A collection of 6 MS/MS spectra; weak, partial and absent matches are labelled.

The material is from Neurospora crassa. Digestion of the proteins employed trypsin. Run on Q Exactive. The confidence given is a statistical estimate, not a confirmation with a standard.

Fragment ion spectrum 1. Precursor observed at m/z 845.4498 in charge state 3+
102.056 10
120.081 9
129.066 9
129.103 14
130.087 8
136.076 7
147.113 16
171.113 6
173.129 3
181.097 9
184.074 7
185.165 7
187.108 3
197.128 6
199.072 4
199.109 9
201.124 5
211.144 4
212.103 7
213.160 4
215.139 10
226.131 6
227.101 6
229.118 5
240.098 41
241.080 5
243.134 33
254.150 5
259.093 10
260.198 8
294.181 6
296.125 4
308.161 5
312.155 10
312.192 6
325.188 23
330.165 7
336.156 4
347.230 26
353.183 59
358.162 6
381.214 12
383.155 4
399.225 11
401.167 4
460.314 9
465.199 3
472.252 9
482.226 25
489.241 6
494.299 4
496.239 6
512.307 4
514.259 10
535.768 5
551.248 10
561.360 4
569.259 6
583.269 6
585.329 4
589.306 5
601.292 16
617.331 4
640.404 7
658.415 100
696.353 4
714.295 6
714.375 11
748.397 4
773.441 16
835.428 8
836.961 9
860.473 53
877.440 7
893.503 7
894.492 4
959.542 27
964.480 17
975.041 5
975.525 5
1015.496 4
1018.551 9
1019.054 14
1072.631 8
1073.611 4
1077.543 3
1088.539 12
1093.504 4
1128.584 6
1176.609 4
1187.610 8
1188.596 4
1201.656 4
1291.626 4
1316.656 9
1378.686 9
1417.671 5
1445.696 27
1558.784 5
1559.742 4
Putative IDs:
  QQLESYISRVEEIVSDPTLSLK [99%]
Residues the ladder does not order: Q1-E4, S8-E12
Identified fragments:
* 102.056 = immonium E
* 129.103 = y1-H2O
* 130.087 = y1-NH3
* 136.076 = immonium Y
* 147.113 = y1
* 171.113 = PT-CO internal
* 173.129 = IS-CO internal
* 181.097 = PT-H2O internal
* 185.165 = IV-CO internal
* 187.108 = VS internal
* 197.128 = TL-H2O internal
* 199.109 = PT internal
* 201.124 = IS internal
* 213.160 = IV internal
* 215.139 = TL internal
* 229.118 = VE internal
* 240.098 = b2-NH3
* 241.080 = EE-H2O internal
* 243.134 = LE internal
* 259.093 = EE internal
* 260.198 = y2
* 294.181 = PTL-H2O internal
* 312.155 = LES-H2O internal
* 312.192 = PTL internal
* 330.165 = LES internal
* 347.230 = y3
* 353.183 = b3-NH3
* 358.162 = VEE internal
* 399.225 = PTLS internal
* 401.167 = SDPT internal
* 460.314 = y4
* 472.252 = SRVE internal
* 482.226 = b4-NH3
* 512.307 = PTLSL internal
* 514.259 = RVEE internal
* 561.360 = y5
* 569.259 = b5-NH3
* 640.404 = y6-H2O
* 658.415 = y6
* 773.441 = y7
* 836.961 = y15²⁺
* 860.473 = y8
* 893.503 = y16²⁺
* 959.542 = y9
* 975.041 = y17²⁺
* 1018.551 = y18²⁺
* 1019.054 = y18²⁺ 13C
* 1072.631 = y10
* 1088.539 = b9-NH3
* 1187.610 = b10-NH3
* 1316.656 = b11-NH3
* 1445.696 = b12-NH3
* 1558.784 = b13-NH3

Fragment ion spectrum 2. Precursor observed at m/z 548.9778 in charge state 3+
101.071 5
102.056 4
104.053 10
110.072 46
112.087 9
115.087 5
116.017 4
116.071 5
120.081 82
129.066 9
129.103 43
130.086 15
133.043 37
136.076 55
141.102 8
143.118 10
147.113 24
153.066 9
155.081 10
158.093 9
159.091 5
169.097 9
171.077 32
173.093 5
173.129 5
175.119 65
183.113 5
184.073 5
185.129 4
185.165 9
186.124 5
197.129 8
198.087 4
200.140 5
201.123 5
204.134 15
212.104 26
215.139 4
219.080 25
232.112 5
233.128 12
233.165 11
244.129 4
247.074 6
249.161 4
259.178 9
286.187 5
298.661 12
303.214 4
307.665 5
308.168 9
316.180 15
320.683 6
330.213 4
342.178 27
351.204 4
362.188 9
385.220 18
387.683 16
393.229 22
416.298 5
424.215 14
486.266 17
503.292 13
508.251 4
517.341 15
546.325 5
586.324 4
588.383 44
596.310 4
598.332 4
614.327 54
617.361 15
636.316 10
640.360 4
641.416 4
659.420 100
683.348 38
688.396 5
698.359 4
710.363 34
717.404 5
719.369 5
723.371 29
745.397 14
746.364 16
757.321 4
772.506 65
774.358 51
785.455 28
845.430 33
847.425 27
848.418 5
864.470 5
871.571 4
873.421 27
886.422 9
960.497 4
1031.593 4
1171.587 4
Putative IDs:
  RIDTQC[Carbamidomethyl]VIAATLKR [99%]
Residues the ladder does not order: R1-D3
Identified fragments:
* 101.071 = immonium Q
* 112.087 = immonium R-NH3
* 133.043 = immonium C(cam)
* 158.093 = y1-NH3
* 175.119 = y1
* 200.140 = y3-NH3²⁺
* 244.129 = AAT internal
* 259.178 = y4²⁺
* 286.187 = y2-NH3
* 298.661 = b5-H2O²⁺
* 303.214 = y2
* 307.665 = b5²⁺
* 330.213 = y6²⁺
* 385.220 = b3
* 387.683 = b6²⁺
* 416.298 = y3
* 486.266 = b4
* 517.341 = y4
* 588.383 = y5
* 596.310 = b5-H2O
* 614.327 = b5
* 641.416 = y6-H2O
* 659.420 = y6
* 746.364 = a6
* 757.321 = b6-NH3
* 772.506 = y7
* 774.358 = b6
* 845.430 = a7
* 871.571 = y8
* 873.421 = b7
* 1031.593 = y9

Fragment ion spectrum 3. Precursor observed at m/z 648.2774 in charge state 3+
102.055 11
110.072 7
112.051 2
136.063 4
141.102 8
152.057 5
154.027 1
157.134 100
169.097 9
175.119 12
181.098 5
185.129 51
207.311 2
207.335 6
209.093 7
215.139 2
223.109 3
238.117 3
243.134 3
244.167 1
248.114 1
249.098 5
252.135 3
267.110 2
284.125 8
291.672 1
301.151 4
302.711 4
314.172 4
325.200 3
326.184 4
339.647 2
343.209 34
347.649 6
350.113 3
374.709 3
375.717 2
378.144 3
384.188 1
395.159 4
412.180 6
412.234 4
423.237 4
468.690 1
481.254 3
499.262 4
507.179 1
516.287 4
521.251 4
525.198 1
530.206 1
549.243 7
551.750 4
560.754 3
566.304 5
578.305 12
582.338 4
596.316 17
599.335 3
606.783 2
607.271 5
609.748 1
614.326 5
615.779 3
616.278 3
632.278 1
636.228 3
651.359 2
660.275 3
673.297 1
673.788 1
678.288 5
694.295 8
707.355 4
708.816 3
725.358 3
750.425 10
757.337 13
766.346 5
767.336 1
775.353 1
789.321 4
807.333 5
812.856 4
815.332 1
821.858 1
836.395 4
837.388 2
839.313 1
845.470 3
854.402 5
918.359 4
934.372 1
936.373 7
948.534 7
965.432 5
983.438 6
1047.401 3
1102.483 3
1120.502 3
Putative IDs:
  ALEPADQHEEEPSS[Phospho]PAR [85%]
  ALEPADQHEEEPS[Phospho]SPAR [10%]
Residues the ladder does not order: A1-L2, P4-Q7, H8-E10, S13-S14, P15-A16
Identified fragments, taking the likeliest candidate:
* 102.055 = immonium E
* 110.072 = immonium H
* 141.102 = PA-CO internal
* 157.134 = a2
* 169.097 = PA internal
* 175.119 = y1
* 185.129 = b2
* 215.139 = LE-CO internal
* 243.134 = LE internal
* 249.098 = HE-H2O internal
* 267.110 = HE internal
* 284.125 = PAD internal
* 314.172 = b3
* 325.200 = y3-H2O
* 326.184 = y3-NH3
* 343.209 = y3
* 347.649 = y6²⁺
* 412.234 = y4-H3PO4
* 499.262 = y5-H3PO4
* 525.198 = HEEE internal
* 549.243 = PADQH internal
* 551.750 = b10-H2O²⁺
* 560.754 = b10²⁺
* 596.316 = y6-H3PO4
* 609.748 = y10²⁺
* 673.788 = b12²⁺
* 678.288 = PADQHE internal
* 694.295 = y6
* 725.358 = b7
* 766.346 = y14-H3PO4²⁺
* 815.332 = y14²⁺
* 854.402 = y8-H3PO4
* 934.372 = y8-H2O
* 983.438 = y9-H3PO4
* 1102.483 = b10-H2O
* 1120.502 = b10

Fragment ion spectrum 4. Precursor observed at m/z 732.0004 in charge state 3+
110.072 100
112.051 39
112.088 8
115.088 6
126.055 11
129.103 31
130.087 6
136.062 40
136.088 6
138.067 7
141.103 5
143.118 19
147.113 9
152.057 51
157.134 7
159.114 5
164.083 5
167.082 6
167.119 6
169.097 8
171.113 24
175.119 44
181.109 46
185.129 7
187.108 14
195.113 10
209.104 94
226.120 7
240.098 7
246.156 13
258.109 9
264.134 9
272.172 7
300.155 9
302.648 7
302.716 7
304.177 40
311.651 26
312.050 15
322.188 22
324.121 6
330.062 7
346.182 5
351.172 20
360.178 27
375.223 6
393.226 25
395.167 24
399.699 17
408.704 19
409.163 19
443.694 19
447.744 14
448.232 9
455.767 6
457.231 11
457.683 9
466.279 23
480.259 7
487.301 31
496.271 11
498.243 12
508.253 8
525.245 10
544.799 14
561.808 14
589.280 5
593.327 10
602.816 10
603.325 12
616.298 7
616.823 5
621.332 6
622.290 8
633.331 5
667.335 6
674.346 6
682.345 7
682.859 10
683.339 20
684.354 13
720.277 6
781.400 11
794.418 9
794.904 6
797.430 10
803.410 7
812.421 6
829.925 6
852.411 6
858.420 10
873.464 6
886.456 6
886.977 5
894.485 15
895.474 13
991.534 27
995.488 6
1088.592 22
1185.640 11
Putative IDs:
  HALAPMATT[Phospho]PDRPTS[Phospho]PSKR [60%]
  HALAPMAT[Phospho]TPDRPTS[Phospho]PSKR [15%]
  HALAPMATT[Phospho]PDRPT[Phospho]SPSKR [10%]
  something unlisted [15%]
Identified fragments, taking the likeliest candidate:
* 110.072 = immonium H
* 112.088 = immonium R-NH3
* 175.119 = y1
* 181.109 = a2
* 209.104 = b2
* 304.177 = b3-H2O
* 322.188 = b3
* 393.226 = b4
* 455.767 = y8-H3PO4²⁺
* 487.301 = y4
* 561.808 = y10-H3PO4²⁺
* 674.346 = b7-H2O

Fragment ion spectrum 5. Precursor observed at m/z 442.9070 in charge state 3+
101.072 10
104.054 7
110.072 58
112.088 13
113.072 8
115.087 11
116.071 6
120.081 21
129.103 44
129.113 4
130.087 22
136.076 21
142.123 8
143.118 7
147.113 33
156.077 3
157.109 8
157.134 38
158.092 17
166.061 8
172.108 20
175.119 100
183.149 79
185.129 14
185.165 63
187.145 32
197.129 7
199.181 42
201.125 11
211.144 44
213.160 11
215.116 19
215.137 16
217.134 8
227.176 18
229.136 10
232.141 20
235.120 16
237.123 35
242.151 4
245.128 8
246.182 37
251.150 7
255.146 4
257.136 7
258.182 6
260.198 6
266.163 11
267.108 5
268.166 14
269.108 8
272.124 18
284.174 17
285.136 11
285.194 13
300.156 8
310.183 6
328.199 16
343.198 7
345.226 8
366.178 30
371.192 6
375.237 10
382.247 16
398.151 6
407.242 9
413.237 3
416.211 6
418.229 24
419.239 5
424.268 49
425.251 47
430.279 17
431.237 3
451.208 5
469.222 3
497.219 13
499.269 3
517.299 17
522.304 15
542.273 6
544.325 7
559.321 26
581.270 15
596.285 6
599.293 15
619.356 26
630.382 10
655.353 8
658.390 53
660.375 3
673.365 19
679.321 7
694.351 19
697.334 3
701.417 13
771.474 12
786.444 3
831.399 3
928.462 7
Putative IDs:
  VEHMVTLVGDVK [99%]
Residues the ladder does not order: V1-H3, G9-D10
Identified fragments:
* 104.054 = immonium M
* 110.072 = immonium H
* 129.103 = y1-H2O
* 130.087 = y1-NH3
* 147.113 = y1
* 201.125 = a2
* 246.182 = y2
* 343.198 = y3-H2O
* 366.178 = b3
* 407.242 = y8-NH3²⁺
* 418.229 = y4
* 469.222 = a4
* 497.219 = b4
* 517.299 = y5
* 596.285 = b5
* 630.382 = y6
* 679.321 = b6-H2O
* 697.334 = b6

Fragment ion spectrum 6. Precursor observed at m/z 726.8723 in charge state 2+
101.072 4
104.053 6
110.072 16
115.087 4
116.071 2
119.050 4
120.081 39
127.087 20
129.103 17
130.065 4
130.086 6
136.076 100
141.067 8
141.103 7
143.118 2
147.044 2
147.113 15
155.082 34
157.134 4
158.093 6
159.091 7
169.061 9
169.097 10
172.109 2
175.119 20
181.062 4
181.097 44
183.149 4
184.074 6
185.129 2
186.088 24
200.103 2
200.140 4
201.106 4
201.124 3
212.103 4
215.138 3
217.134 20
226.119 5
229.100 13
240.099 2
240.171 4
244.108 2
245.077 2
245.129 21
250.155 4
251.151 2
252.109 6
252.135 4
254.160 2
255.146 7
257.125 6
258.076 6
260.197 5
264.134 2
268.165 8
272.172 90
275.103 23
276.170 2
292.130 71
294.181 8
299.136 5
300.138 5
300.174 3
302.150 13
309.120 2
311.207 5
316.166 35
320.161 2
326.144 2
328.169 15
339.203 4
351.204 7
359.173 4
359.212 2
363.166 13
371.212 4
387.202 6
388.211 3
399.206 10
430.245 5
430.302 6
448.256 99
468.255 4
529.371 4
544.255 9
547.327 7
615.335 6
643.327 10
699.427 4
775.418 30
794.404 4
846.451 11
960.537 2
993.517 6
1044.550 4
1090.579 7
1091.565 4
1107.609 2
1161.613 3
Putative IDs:
  YQAPFAPMVPGFK [99%]
Residues the ladder does not order: Y1-Q2, P7-M8
Identified fragments:
* 101.072 = immonium Q
* 104.053 = immonium M
* 120.081 = immonium F
* 127.087 = PG-CO internal
* 129.103 = y1-H2O
* 130.086 = y1-NH3
* 136.076 = immonium Y
* 141.103 = AP-CO internal
* 147.113 = y1
* 155.082 = PG internal
* 169.097 = AP internal
* 172.109 = QA-CO internal
* 200.103 = QA internal
* 201.106 = PM-CO internal
* 217.134 = PF-CO internal
* 229.100 = PM internal
* 245.129 = PF internal
* 264.134 = a2
* 275.103 = b2-NH3
* 276.170 = y2-H2O
* 292.130 = b2
* 294.181 = y2
* 300.138 = APM internal
* 302.150 = PGF internal
* 316.166 = APF internal
* 328.169 = PMV internal
* 351.204 = y3
* 363.166 = b3
* 387.202 = APFA internal
* 388.211 = y7²⁺
* 399.206 = APMV internal
* 430.245 = y4-H2O
* 448.256 = y4
* 547.327 = y5
* 643.327 = PFAPMV internal
* 775.418 = y7
* 846.451 = y8
* 993.517 = y9
* 1090.579 = y10
* 1161.613 = y11